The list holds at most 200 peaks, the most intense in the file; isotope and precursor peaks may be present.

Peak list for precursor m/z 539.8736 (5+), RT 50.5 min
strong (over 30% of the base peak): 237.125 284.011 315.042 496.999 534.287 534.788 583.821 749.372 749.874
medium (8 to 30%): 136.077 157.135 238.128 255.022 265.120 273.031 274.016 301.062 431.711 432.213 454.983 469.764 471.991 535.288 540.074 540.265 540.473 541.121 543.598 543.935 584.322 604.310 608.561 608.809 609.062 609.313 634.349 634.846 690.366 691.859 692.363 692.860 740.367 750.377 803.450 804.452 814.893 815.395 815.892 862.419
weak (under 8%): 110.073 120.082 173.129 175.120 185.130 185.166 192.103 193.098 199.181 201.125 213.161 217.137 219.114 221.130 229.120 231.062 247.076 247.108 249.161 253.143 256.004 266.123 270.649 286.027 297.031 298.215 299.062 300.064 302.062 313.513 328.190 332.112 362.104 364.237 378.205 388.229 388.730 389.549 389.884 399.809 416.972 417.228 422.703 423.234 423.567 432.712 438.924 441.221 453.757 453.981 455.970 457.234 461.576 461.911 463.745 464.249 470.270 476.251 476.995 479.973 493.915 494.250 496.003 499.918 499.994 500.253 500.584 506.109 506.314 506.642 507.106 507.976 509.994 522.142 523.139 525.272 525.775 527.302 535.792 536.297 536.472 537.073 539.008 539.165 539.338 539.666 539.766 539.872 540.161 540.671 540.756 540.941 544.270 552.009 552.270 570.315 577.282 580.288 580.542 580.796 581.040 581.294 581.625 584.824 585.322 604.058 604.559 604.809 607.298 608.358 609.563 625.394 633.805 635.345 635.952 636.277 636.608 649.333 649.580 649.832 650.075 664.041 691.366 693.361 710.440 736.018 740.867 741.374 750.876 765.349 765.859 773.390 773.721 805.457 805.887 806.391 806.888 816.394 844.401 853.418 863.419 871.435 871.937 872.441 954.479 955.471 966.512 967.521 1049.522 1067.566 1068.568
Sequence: TYIIHYYLMDDTVEIREVHER (confident)
Modifications: none
Chemical formula: C121H183N31O37S
Protein: EF-hand domain-containing protein 1 (EFHC1, Q5JVL4)
Precursor neutral mass: 2694.332 Da
Stretches of unproven order: T1-Y2, I4-Y7, I15-E17, H19-E20
Peak identities: 110.07 [H immonium], 136.08 [Y immonium], 173.13 [internal TV-CO], 175.12 [y1], 201.13 [internal TV], 229.12 [internal VE], 231.06 [internal DD], 237.13 [a2], 238.13 [a2 iso1], 247.08 [internal MD], 247.11 [b2-H2O], 265.12 [b2], 266.12 [b2 iso1], 270.65 [y4(2+)], 313.51 [y7(3+)], 332.11 [internal DDT], 362.10 [internal MDD], 364.24 [internal IIH], 378.21 [b3], 389.55 [y9(3+)], 389.88 [y9(3+) iso1], 423.23 [y10(3+)], 423.57 [y10(3+) iso1], 441.22 [y3], 461.58 [y11(3+)], 461.91 [y11(3+) iso1], 469.76 [y7(2+)], 470.27 [y7(2+) iso1], 499.92 [y12(3+)], 500.25 [y12(3+) iso1], 500.58 [y12(3+) iso2], 525.78 [y8-NH3(2+)], 527.30 [internal YIIH], 534.29 [b8(2+)], 534.79 [b8(2+) iso1], 535.29 [b8(2+) iso2], 535.79 [b8(2+) iso3], 536.47 [precursor-NH3(5+)], 539.87 [precursor(5+)], 540.07 [precursor(5+) iso1], 543.60 [y13(3+)], 543.94 [y13(3+) iso1], 544.27 [y13(3+) iso2], 577.28 [internal IHYY], 583.82 [y9(2+)], 584.32 [y9(2+) iso1], 584.82 [y9(2+) iso2], 585.32 [y9(2+) iso3], 634.35 [y10(2+)], 634.85 [y10(2+) iso1], 635.35 [y10(2+) iso2], 691.86 [y11(2+)], 692.36 [y11(2+) iso1], 692.86 [y11(2+) iso2], 693.36 [y11(2+) iso3], 740.37 [y12-H2O(2+)], 740.87 [y12-H2O(2+) iso1], 741.37 [y12-H2O(2+) iso2], 749.37 [y12(2+)], 749.87 [y12(2+) iso1], 750.38 [y12(2+) iso2], 750.88 [y12(2+) iso3], 765.35 [b12(2+)], 773.39 [y18(3+)], 805.89 [b13-H2O(2+)], 806.39 [b13-H2O(2+) iso1], 806.89 [b13-H2O(2+) iso2], 814.89 [b13(2+)], 815.40 [b13(2+) iso1], 815.89 [b13(2+) iso2], 816.39 [b13(2+) iso3], 871.44 [y14(2+)], 871.94 [y14(2+) iso1], 872.44 [y14(2+) iso2], 954.48 [b7], 1067.57 [b8], 1068.57 [b8 iso1]

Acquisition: Taxon: Homo sapiens. Proteins were proteolysed with trypsin. The fragments were produced by HCD.